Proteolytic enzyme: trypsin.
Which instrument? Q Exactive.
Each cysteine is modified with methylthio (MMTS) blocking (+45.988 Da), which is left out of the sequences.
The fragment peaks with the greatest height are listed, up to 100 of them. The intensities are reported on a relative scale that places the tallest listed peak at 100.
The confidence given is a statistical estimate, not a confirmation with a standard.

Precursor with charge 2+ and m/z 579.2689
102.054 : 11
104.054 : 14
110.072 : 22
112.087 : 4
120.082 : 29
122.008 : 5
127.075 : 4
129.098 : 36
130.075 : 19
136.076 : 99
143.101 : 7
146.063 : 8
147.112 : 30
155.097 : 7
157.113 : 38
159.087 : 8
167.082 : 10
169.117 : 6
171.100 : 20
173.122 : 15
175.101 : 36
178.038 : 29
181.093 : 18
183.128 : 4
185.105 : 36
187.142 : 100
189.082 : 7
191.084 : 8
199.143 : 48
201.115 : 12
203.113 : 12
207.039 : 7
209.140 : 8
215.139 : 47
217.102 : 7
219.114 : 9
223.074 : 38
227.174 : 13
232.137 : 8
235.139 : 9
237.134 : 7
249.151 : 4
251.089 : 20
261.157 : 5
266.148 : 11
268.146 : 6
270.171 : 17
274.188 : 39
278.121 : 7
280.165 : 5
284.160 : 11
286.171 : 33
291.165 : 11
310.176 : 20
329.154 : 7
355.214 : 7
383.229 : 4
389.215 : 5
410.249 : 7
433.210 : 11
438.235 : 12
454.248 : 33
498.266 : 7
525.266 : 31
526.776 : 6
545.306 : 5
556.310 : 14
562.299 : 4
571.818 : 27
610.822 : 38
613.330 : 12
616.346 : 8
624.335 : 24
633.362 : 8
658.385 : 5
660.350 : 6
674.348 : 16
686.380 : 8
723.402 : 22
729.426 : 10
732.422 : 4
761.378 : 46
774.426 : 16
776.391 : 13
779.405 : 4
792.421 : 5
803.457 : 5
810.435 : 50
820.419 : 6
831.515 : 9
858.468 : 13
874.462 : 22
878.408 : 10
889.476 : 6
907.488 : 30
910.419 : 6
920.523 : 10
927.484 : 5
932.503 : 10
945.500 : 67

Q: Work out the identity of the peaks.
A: 147.112 [y1 +K], 291.165 [y3 +GS], 438.235 [y4 +F], 525.266 [y5 +S], 624.335 [y6 +V], 723.402 [y7 +V], 810.435 [y8 +S], 907.488 [y9 +P], 454.248 [y9^2], 792.421 [y8-H2O], 889.476 [y9-H2O], 122.008 [a1], 120.082 [imm. F]

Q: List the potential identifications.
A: CTPSVVSFGSK, probability 99%

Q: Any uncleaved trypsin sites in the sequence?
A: It has none.